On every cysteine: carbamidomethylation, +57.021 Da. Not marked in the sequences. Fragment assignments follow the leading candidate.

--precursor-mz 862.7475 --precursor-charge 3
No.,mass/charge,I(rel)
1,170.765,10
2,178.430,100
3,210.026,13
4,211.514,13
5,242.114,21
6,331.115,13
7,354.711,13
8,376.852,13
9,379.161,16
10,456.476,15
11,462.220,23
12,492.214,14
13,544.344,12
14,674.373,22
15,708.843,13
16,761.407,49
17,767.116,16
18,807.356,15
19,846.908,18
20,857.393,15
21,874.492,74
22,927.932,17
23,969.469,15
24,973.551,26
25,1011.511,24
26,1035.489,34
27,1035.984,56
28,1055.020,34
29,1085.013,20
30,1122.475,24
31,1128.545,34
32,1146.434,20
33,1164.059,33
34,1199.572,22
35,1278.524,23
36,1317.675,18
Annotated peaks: nothing assigned
First choice: no confident match
Observed mass: 2585.221 Da

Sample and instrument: Sample: Homo sapiens. Sample details: material: synovial fluid, immunoprecipitated; clinical group: rheumatoid arthritis. Protease used: trypsin. MS2 spectra: HCD, acquired on Orbitrap Fusion Lumos.